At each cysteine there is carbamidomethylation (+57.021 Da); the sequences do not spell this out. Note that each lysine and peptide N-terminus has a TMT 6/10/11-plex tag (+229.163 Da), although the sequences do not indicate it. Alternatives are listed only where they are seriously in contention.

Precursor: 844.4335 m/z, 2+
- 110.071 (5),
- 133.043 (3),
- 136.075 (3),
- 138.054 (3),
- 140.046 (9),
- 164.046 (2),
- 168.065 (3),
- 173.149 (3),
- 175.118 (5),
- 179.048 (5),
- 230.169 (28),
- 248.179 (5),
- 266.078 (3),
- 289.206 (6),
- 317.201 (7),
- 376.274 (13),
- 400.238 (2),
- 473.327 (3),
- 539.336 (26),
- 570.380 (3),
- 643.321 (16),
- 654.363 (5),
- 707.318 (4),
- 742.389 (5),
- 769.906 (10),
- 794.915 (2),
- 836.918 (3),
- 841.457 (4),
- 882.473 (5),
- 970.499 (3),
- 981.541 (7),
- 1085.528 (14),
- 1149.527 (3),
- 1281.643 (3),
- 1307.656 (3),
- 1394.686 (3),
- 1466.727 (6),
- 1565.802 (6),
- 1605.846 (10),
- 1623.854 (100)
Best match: SM[Oxidation]QDVVEDYK
Match confidence: near certain
Competing matches: -
Bonds covered: 6 of 9
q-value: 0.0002
Neutral mass: 1686.852 Da
Peak assignments:
- 136.075: imm Y
- 230.169: cleaved tag
- 289.206: a1
- 317.201: b1
- 376.274: y1
- 400.238: b2-64
- 539.336: y2
- 643.321: b4-64
- 654.363: y3
- 707.318: b4
- 742.389: b5-64
- 841.457: b6-64
- 882.473: y5
- 970.499: b7-64
- 981.541: y6
- 1085.528: b8-64
- 1149.527: b8
- 1307.656: y9-64

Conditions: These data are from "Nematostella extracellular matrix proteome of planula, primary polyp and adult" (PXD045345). The sample material stems from Nematostella vectensis. Sample details: material: decellularized mesoglea (extracellular matrix). The enzyme used for digestion was trypsin. The instrument was Q Exactive.